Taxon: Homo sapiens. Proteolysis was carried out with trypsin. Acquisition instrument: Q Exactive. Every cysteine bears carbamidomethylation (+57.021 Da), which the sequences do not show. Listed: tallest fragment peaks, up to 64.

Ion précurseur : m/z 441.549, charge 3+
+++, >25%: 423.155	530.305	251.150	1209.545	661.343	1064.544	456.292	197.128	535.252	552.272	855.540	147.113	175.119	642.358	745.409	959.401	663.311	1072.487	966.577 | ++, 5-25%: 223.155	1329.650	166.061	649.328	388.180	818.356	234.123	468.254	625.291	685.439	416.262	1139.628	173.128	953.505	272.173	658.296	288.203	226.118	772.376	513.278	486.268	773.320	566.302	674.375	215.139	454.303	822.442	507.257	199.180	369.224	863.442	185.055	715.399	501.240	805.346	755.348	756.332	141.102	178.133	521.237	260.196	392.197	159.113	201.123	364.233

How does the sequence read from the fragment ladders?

The 3+ precursor ion, m/z 441.549, has neutral mass 1321.625 Da.

y series, C-terminal end first, starting from the mass of water plus a proton (19.018):
y1 147.113: +128.095 = K
y3 392.197: +245.084 = maybe M + N; order not shown
y4 521.237: +129.040 = E
y5 658.296: +137.059 = H
y6 773.320: +115.024 = D
y7 959.401: +186.081 = W
y8 1072.487: +113.086 = L/I
y9 1209.545: +137.058 = H
The gap from the last y ion to the whole peptide (MH+) is 113.09, which corresponds to L/I

b fragments, read from the N-terminus, starting with one proton (1.007):
b2 251.150: +250.143 = maybe H + L/I; order not shown
b3 364.233: +113.083 = L/I

That gives LHLWDHE[245.084]K; these steps do not settle the rest. L is written for L/I.

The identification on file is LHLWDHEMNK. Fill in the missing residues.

MN accounts for the 245.084 gap (calc. 245.083).
Total: 1321.624 Da calculated, 1321.625 Da from the precursor.

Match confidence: almost certain
Matched peaks:
147.113	y1
392.197	y3
521.237	y4
658.296	y5
773.320	y6
959.401	y7
1072.487	y8
1209.545	y9
251.150	b2
364.233	b3
223.155	a2